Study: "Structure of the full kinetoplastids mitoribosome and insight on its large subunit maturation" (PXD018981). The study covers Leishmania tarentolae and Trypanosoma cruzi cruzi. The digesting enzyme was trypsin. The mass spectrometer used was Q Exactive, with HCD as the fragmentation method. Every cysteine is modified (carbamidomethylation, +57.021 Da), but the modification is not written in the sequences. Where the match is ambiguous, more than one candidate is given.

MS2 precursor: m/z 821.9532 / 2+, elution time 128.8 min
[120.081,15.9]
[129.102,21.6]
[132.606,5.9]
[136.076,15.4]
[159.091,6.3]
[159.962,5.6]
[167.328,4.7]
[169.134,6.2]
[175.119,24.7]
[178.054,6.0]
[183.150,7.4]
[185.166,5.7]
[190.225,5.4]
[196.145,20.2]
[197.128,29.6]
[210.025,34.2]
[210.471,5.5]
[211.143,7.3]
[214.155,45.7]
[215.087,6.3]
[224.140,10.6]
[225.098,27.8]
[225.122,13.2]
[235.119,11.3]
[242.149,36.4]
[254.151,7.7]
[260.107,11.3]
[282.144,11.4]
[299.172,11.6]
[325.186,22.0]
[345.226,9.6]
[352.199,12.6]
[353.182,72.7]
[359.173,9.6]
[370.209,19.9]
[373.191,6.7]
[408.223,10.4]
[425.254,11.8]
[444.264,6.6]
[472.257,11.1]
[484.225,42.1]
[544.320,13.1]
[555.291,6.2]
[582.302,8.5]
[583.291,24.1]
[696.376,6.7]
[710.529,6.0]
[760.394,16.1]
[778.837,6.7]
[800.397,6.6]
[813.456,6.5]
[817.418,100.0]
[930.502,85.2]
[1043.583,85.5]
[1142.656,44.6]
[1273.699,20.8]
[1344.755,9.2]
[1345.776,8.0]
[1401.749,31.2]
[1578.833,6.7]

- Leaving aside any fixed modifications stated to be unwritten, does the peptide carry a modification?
  No reportable modification.

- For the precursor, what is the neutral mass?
  Applying (m/z − 1.00728) × 2 yields 1641.892 Da.

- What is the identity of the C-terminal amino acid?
  The residue is arginine (R).

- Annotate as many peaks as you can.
  y1+ 175.119
a2+ 214.155
b2-H2O+ 224.140
b2-NH3+ 225.122
b2+ 242.149
internal GAM 260.107
b3-NH3+ 282.144
b3+ 299.172
y3+ 345.226
b4-H2O+ 352.199
b4-NH3+ 353.182
internal GAMV 359.173
b4+ 370.209
internal LGAM 373.191
b5-NH3+ 484.225
y5+ 544.320
b6-H2O+ 582.302
b6-NH3+ 583.291
b7-NH3+ 696.376
y7+ 760.394
y8-NH3+ 800.397
y8+ 817.418
y9+ 930.502
y10+ 1043.583
y11+ 1142.656
y12+ 1273.699
y14+ 1401.749

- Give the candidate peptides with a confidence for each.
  {"QLGAMVILGSEAQGLR": "high, 99%"}

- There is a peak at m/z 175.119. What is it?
  m/z: 175.119 | Ion: y1+ | Description: the last residue (R), charge 1+